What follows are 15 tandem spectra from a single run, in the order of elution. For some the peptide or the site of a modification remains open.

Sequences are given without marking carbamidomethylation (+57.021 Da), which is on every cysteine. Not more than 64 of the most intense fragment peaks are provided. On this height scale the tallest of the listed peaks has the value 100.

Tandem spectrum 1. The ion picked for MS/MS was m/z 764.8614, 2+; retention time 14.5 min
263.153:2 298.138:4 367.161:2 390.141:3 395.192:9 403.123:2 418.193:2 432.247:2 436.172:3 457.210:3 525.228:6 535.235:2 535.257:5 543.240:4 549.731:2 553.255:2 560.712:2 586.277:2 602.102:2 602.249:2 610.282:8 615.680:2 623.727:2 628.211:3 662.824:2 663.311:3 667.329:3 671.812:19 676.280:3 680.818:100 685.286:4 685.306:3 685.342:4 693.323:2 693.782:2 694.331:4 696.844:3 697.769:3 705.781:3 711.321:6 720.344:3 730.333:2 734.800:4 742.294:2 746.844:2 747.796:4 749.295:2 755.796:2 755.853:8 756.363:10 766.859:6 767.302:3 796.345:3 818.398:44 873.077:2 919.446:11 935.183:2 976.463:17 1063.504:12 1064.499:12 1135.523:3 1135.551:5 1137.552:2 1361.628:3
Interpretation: (+26)-AAPEASGTPSSDAVSR
Certainty: 35%
Other possibilities: something unlisted (prob. 65%)
Annotated peaks: 818.398 [y(8)], 919.446 [y(9)], 976.463 [y(10)], 1063.504 [y(11)], 680.818 [y(14)^2+], 395.192 [b(4)], 553.255 [b(6)], 610.282 [b(7)], 711.321 [b(8)], 671.812 [y(14)-18^2+], 535.257 [b(6)-18], 693.323 [b(8)-18], 755.853 [prec-18^2+], 298.138 [int. APE], 543.240 [int. PEASGT], 1064.499 [y(11) 13C]

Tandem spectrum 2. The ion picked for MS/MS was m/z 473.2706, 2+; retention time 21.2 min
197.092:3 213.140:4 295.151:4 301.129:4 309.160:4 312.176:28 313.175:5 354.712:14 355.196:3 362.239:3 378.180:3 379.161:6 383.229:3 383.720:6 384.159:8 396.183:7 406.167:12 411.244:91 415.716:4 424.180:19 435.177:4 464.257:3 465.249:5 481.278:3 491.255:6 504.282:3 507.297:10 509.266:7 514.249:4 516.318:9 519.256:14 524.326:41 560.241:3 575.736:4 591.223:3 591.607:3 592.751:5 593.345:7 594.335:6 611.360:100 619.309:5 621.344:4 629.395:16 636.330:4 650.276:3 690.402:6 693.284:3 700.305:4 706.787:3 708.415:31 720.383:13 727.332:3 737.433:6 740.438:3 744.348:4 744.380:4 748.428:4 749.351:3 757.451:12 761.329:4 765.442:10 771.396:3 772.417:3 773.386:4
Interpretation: no reliable match

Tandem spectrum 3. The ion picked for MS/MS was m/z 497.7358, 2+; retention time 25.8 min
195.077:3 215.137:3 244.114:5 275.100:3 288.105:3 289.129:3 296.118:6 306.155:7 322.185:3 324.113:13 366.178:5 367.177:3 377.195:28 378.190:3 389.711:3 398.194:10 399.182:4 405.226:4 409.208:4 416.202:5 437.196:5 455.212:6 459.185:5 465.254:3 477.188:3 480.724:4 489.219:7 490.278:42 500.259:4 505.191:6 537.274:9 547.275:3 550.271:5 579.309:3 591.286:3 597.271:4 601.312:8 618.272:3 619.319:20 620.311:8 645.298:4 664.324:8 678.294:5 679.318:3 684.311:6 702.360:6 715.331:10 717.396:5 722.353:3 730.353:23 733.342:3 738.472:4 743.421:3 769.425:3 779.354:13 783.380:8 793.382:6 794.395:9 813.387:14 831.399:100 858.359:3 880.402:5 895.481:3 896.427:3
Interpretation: YET(-h2o)ELAMR
Certainty: 45%
Other possibilities: YE(-h2o)TELAMR (prob. 40%)
Protein's organism: Homo sapiens
Annotated peaks (best match): 306.155 [y(2)], 377.195 [y(3)], 490.278 [y(4)], 619.319 [y(5)], 702.360 [y(6)], 831.399 [y(7)], 416.202 [y(7)^2+], 505.191 [b(4)], 618.272 [b(5)], 289.129 [y(2)-17], 601.312 [y(5)-18], 813.387 [y(7)-18], 275.100 [b(2)-18], 489.219 [prec-17^2+], 455.212 [int. ET(-h2o)EL]

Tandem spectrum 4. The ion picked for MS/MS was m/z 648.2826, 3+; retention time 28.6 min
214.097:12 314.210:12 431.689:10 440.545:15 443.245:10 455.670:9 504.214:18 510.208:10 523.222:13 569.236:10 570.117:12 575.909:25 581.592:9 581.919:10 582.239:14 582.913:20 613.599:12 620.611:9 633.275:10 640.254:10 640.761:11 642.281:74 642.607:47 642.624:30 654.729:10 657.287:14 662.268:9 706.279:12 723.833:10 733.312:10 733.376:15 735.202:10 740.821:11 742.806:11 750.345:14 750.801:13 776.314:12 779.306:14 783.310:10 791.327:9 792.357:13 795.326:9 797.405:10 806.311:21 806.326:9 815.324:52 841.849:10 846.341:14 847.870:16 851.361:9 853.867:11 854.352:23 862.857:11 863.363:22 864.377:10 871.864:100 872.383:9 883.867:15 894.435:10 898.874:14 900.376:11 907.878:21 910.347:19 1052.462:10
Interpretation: SLLEGQEDHYNNLSASK + a calcium ion in place of two protons (+37.947 Da) (site open)
Certainty: 90%
Other possibilities: n/a
Protein's organism: Homo sapiens
Annotated peaks: 733.376 [y(7)], 750.801 [y(13)^2+], 815.324 [y(14)^2+], 871.864 [y(15)^2+], 314.210 [b(3)], 443.245 [b(4)], 795.326 [b(7)], 910.347 [b(8)], 776.314 [b(13)^2+], 898.874 [b(16)^2+], 806.326 [y(14)-18^2+], 862.857 [y(15)-18^2+], 863.363 [y(15)-17^2+], 846.341 [b(15)-18^2+], 642.281 [prec-18^3+], 642.607 [prec-17^3+]

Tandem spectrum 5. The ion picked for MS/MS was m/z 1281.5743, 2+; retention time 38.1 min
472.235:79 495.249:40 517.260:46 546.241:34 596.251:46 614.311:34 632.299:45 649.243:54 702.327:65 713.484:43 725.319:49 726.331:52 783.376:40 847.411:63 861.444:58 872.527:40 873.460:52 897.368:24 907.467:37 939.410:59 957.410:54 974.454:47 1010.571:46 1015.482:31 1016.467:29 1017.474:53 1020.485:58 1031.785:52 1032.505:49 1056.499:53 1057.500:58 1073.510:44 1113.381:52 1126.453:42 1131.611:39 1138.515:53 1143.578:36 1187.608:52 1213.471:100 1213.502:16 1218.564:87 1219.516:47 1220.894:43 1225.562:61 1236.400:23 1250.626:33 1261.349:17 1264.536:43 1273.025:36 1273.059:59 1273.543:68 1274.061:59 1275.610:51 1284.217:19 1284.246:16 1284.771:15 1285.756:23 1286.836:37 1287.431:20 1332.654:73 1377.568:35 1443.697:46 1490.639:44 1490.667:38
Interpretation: TSTNLNSQQVIYSDNN(deam)GYQMQR
Certainty: 40%
Other possibilities: TSTNLNSQQVIYSDN(deam)NGYQMQR (prob. 5%); TSTNLNSQQVIYSDNNGYQMQ(deam)R (prob. 5%); something unlisted (prob. 50%)
Annotated peaks (best match): 1126.453 [y(9)], 1213.502 [y(10)], 517.260 [b(5)], 974.454 [b(9)], 1073.510 [b(10)], 957.410 [b(9)-17], 1056.499 [b(10)-17], 1332.654 [b(12)-17], 1273.059 [prec-17^2+], 1057.500 [b(10)-17 13C]

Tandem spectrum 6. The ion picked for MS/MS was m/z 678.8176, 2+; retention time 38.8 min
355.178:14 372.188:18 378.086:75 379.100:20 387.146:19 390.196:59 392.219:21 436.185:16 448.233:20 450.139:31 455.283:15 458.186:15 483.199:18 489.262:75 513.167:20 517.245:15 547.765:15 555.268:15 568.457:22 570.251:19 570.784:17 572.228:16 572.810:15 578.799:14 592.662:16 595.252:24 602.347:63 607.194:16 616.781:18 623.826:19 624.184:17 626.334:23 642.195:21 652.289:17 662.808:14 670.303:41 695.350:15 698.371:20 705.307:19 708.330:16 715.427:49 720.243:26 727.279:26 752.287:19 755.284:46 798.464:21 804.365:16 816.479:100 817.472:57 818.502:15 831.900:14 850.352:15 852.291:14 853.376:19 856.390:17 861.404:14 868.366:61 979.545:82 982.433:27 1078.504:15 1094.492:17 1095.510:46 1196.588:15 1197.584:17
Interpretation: CGCYTLLVENK
Certainty: 99%
Other possibilities: n/a
Bond coverage: 7 of 10 | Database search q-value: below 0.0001 | Protein's organism: Homo sapiens | Termini: one end was not made by the enzyme
Annotated peaks: 390.196 [y(3)], 489.262 [y(4)], 602.347 [y(5)], 715.427 [y(6)], 816.479 [y(7)], 979.545 [y(8)], 1196.588 [y(10)], 378.086 [b(3)], 642.195 [b(5)], 755.284 [b(6)], 868.366 [b(7)], 372.188 [y(3)-18], 798.464 [y(7)-18], 624.184 [b(5)-18], 850.352 [b(7)-18], 670.303 [prec-17^2+], 455.283 [int. LLVE], 1197.584 [y(10) 13C]

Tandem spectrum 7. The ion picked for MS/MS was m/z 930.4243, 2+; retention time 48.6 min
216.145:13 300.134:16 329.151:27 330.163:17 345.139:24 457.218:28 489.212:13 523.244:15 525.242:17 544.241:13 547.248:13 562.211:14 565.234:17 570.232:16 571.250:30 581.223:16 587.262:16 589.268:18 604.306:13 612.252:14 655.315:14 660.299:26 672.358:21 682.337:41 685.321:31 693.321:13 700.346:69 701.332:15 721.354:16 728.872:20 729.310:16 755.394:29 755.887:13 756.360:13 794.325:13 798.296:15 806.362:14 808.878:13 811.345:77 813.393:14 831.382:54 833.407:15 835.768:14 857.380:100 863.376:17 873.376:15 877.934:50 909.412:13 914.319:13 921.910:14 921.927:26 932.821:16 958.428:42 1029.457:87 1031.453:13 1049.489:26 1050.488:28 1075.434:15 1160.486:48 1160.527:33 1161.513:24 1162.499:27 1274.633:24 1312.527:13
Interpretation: EITENLMATGDLDQD(-h2o)GR
Certainty: 85%
Other possibilities: something unlisted (prob. 15%)
Bond coverage: 8 of 16 | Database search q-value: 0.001 | Protein's organism: Homo sapiens
Annotated peaks: 329.151 [y(3)], 457.218 [y(4)], 685.321 [y(6)], 857.380 [y(8)], 958.428 [y(9)], 1029.457 [y(10)], 1160.486 [y(11)], 587.262 [b(5)], 700.346 [b(6)], 831.382 [b(7)], 570.232 [b(5)-17], 682.337 [b(6)-18], 813.393 [b(7)-18], 921.910 [prec-17^2+], 345.139 [int. TEN]

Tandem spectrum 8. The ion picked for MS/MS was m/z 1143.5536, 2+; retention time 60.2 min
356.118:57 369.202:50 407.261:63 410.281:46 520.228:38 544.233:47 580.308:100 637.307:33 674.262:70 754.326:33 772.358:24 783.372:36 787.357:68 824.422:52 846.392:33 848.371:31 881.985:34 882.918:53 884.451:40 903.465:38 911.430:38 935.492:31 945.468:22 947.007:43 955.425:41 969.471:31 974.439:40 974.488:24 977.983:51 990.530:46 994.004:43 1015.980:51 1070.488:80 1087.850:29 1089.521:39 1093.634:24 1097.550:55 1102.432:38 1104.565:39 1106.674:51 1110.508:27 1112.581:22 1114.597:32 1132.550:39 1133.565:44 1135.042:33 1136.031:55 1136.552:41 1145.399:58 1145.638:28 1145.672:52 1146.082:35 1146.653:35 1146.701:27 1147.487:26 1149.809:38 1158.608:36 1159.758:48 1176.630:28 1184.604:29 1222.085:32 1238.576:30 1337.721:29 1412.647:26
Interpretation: no confident match

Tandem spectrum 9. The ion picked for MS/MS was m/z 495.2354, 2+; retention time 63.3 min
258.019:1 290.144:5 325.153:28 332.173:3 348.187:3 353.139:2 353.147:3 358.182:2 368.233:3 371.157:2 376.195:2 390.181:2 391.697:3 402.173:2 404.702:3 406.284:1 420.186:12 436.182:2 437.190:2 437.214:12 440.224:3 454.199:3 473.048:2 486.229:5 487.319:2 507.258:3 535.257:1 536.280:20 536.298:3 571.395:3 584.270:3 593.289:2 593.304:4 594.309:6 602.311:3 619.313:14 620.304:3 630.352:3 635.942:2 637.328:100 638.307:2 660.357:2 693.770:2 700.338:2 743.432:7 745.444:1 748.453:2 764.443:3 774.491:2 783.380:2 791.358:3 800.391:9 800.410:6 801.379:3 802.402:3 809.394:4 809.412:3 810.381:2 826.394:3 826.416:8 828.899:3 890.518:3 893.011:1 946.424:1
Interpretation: (+26)-YYTVFDR
Certainty: 85%
Other possibilities: something unlisted (prob. 15%)
Bond coverage: 5 of 6 | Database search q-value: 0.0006
Annotated peaks: 290.144 [y(2)], 437.214 [y(3)], 536.280 [y(4)], 637.328 [y(5)], 800.391 [y(6)], 353.147 [b(2)], 454.199 [b(3)], 700.338 [b(5)], 420.186 [y(3)-17], 619.313 [y(5)-18], 620.304 [y(5)-17], 391.697 [y(6)-18^2+], 436.182 [b(3)-18], 535.257 [b(4)-18], 325.153 [a(2)], 486.229 [prec-18^2+]

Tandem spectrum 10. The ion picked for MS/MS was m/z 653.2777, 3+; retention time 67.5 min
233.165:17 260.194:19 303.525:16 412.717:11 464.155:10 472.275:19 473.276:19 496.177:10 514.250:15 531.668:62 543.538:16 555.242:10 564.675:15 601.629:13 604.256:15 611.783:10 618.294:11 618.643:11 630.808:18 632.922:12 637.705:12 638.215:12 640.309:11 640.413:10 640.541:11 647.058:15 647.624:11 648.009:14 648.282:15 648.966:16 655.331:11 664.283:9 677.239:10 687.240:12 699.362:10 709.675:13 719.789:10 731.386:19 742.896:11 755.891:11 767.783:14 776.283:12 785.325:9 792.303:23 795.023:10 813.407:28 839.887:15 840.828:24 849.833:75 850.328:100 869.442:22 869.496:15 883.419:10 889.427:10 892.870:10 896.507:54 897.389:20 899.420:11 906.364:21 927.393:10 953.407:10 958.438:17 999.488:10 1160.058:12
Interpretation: FLQMCNDDPDVLPDLK with a calcium ion in place of two protons (+37.947 Da); the site is not settled
Certainty: 40%
Other possibilities: something unlisted (prob. 60%)
Annotated peaks: 260.194 [y(2)], 472.275 [y(4)], 896.507 [y(8)], 719.789 [y(12)^2+], 785.325 [y(13)^2+], 604.256 [y(15)^3+], 840.828 [y(14)-17^2+], 897.389 [y(15)-17^2+], 233.165 [a(2)]

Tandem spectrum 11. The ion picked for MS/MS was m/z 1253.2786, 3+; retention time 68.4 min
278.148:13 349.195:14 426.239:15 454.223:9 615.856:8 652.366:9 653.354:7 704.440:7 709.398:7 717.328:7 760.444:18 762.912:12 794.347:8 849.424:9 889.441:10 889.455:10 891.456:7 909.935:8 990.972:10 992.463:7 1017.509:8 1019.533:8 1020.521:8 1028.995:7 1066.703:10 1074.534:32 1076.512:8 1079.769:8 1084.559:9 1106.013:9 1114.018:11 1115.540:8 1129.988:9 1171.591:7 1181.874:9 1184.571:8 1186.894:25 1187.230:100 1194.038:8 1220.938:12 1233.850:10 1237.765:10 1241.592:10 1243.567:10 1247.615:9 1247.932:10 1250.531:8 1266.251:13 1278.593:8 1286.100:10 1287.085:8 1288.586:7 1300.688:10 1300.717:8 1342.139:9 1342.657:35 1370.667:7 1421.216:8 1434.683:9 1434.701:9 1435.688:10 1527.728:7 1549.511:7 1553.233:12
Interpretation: VVPENLGLQEGTHELCYNTACALIGQGQLNQAMK with an M+1 precursor
Certainty: 40%
Other possibilities: VVPEN(deam)LGLQEGTHELCYNTACALIGQGQLNQAMK (prob. 30%); VVPENLGLQEGTHELCYN(deam)TACALIGQGQLNQAMK (prob. 10%); something unlisted (prob. 20%)
Protein's organism: Homo sapiens
Annotated peaks (best match): 278.148 [y(2)], 349.195 [y(3)], 889.455 [y(8)], 1017.509 [y(9)], 1074.534 [y(10)], 1300.717 [y(12)], 990.972 [y(18)^2+], 1553.233 [y(28)^2+], 1186.894 [y(32)^3+], 652.366 [b(6)], 709.398 [b(7)], 1342.139 [b(24)^2+], 1370.667 [b(25)^2+], 1434.683 [b(26)^2+], 1187.230 [y(32)^3+ 13C]

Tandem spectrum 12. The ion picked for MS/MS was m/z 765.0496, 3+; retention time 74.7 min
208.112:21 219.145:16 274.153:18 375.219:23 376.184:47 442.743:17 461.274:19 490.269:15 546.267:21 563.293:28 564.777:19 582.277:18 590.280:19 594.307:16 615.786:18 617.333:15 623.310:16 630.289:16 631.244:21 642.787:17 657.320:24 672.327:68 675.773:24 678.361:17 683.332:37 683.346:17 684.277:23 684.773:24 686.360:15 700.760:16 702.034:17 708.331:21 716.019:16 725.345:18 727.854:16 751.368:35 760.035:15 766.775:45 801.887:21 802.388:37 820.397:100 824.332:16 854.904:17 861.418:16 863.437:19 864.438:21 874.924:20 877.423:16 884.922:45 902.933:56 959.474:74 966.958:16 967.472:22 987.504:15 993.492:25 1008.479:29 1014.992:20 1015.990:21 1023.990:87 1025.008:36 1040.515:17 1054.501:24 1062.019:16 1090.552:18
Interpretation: FVEIGAHKDELSFEQFHLF
Certainty: 99%
Other possibilities: n/a
Bond coverage: 10 of 18 | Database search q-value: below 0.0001 | Protein's organism: Homo sapiens | Termini: one end was not made by the enzyme
Annotated peaks: 563.293 [y(4)], 820.397 [y(6)], 967.472 [y(7)], 1054.501 [y(8)], 902.933 [y(15)^2+], 959.474 [y(16)^2+], 1023.990 [y(17)^2+], 716.019 [y(18)^3+], 376.184 [b(3)], 617.333 [b(6)], 801.887 [b(14)^2+], 802.388 [y(6)-18], 1014.992 [y(17)-18^2+], 219.145 [a(2)]

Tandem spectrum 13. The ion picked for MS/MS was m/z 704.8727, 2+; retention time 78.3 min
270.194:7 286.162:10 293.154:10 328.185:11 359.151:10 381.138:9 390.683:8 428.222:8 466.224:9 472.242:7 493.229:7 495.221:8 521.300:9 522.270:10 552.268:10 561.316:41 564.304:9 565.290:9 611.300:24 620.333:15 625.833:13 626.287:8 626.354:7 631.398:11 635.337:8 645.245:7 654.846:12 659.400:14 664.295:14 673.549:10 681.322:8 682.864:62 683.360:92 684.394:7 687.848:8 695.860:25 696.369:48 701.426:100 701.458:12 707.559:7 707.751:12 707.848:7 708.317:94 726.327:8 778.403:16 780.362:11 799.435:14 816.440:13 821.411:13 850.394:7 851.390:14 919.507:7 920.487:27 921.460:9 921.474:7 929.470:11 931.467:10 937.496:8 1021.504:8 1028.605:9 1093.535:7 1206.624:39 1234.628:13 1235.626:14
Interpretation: no confident match

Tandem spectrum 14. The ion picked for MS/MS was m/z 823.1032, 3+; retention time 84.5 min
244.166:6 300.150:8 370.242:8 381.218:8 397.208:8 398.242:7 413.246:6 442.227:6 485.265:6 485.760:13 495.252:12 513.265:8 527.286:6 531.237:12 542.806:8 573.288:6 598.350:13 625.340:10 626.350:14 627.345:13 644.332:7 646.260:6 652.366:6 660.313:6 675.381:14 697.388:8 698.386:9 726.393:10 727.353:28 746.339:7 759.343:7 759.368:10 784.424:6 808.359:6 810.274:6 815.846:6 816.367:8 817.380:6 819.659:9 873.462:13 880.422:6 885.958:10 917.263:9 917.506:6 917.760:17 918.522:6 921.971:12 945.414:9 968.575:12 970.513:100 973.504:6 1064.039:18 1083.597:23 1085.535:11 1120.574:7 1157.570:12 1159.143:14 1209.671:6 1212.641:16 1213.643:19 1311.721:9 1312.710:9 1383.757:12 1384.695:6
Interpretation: GGLLGDLASSDVAVELPFTLMHPK
Certainty: 99%
Other possibilities: n/a
Bond coverage: 17 of 23 | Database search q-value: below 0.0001 | Protein's organism: Homo sapiens
Annotated peaks: 244.166 [y(2)], 381.218 [y(3)], 625.340 [y(5)], 726.393 [y(6)], 873.462 [y(7)], 970.513 [y(8)], 485.760 [y(8)^2+], 1083.597 [y(9)], 1212.641 [y(10)], 1311.721 [y(11)], 885.958 [y(16)^2+], 1064.039 [y(20)^2+], 1120.574 [y(21)^2+], 398.242 [b(5)], 513.265 [b(6)], 626.350 [b(7)], 697.388 [b(8)], 784.424 [b(9)], 1085.535 [b(12)], 1384.695 [b(15)], 495.252 [b(6)-18], 370.242 [a(5)], 598.350 [a(7)], 727.353 [int. PFTLMH], 1213.643 [y(10) 13C]

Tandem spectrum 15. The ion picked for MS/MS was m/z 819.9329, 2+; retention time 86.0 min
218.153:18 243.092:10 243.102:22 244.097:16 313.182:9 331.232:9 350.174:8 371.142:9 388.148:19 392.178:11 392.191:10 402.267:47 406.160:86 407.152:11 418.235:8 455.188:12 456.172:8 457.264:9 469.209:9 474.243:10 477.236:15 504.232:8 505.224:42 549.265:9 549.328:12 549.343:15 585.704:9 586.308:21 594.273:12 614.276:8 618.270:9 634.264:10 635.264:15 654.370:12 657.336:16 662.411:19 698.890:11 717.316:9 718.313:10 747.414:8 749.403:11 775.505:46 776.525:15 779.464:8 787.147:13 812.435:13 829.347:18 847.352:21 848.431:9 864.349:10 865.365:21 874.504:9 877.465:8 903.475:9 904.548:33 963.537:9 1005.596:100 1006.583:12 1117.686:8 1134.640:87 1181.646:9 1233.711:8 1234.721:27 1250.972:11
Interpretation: (+26)-ESYVETELIFALAK
Certainty: 90%
Other possibilities: n/a
Bond coverage: 11 of 13 | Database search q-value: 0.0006 | Protein's organism: Homo sapiens
Annotated peaks: 218.153 [y(2)], 331.232 [y(3)], 402.267 [y(4)], 549.343 [y(5)], 662.411 [y(6)], 775.505 [y(7)], 904.548 [y(8)], 1005.596 [y(9)], 1134.640 [y(10)], 1233.711 [y(11)], 698.890 [y(12)^2+], 243.102 [b(2)], 406.160 [b(3)], 505.224 [b(4)], 634.264 [b(5)], 864.349 [b(7)], 388.148 [b(3)-18], 717.316 [b(6)-18], 477.236 [a(4)], 392.178 [int. YVE], 457.264 [int. TELI]

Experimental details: Organism of origin: Homo sapiens. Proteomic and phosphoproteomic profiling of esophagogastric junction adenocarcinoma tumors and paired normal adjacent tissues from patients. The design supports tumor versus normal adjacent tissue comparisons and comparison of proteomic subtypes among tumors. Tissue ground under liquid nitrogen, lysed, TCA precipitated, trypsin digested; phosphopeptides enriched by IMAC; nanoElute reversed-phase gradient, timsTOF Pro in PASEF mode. Sample details: material: esophagogastric junction tissue. The digesting enzyme was trypsin.